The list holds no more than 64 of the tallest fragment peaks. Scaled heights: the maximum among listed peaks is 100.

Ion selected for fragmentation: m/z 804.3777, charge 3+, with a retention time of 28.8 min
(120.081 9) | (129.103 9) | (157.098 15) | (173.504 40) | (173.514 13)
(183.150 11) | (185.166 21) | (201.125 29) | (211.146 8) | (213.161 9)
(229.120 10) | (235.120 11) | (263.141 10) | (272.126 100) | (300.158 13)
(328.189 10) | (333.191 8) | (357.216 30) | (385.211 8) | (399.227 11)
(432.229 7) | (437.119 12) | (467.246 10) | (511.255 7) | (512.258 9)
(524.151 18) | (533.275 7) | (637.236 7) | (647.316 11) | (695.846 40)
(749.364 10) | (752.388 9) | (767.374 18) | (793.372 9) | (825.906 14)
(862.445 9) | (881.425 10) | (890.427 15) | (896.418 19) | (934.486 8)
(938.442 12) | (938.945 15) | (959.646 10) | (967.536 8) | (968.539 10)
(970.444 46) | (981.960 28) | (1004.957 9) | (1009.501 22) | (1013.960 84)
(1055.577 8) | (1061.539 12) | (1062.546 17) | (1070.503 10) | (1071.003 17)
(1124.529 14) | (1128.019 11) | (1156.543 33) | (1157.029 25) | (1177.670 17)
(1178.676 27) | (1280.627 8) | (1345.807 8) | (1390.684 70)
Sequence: VGDLSC[+57.0215]EM[+15.9949]IPHFLESFAEASR
Confidence in the match: 0.99
Matched intensity: 66%
Source protein: Imidazoleglycerol-phosphate dehydratase (HIS3, P06633)
Protein's organism: Saccharomyces cerevisiae
Matched peaks:
(120.081 9) "F immonium" | (129.103 9) "a2" | (157.098 15) "b2" | (173.504 40) "none" | (173.514 13) "none"
(183.150 11) "int IP-CO" | (185.166 21) "none" | (201.125 29) "int LS" | (211.146 8) "int IP" | (213.161 9) "none"
(229.120 10) "int DL" | (235.120 11) "int PH" | (263.141 10) "none" | (272.126 100) "b3" | (300.158 13) "none"
(328.189 10) "none" | (333.191 8) "y3" | (357.216 30) "a4" | (385.211 8) "b4" | (399.227 11) "none"
(432.229 7) "none" | (437.119 12) "int C[+57.0215]EM[+15.9949]" | (467.246 10) "none" | (511.255 7) "none" | (512.258 9) "none"
(524.151 18) "int SC[+57.0215]EM[+15.9949]" | (533.275 7) "y5" | (637.236 7) "none" | (647.316 11) "y11++" | (695.846 40) "y12++"
(749.364 10) "y7-H2O" | (752.388 9) "y13++" | (767.374 18) "y7" | (793.372 9) "none" | (825.906 14) "y14++"
(862.445 9) "none" | (881.425 10) "y15-H2O++" | (890.427 15) "y15++" | (896.418 19) "y8" | (934.486 8) "none"
(938.442 12) "y16-CH4SO++" | (938.945 15) "y16-CH4SO++ iso1" | (959.646 10) "none" | (967.536 8) "none" | (968.539 10) "none"
(970.444 46) "y16++" | (981.960 28) "y17-CH4SO++" | (1004.957 9) "y17-H2O++" | (1009.501 22) "y9" | (1013.960 84) "y17++"
(1055.577 8) "none" | (1061.539 12) "none" | (1062.546 17) "none" | (1070.503 10) "y18++" | (1071.003 17) "y18++ iso1"
(1124.529 14) "none" | (1128.019 11) "y19++" | (1156.543 33) "none" | (1157.029 25) "none" | (1177.670 17) "none"
(1178.676 27) "none" | (1280.627 8) "none" | (1345.807 8) "none" | (1390.684 70) "y12"

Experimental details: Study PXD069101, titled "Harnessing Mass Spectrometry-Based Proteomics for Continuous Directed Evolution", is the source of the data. The sample was sourced from Saccharomyces cerevisiae. Digestion enzyme: trypsin. Frag. method: HCD.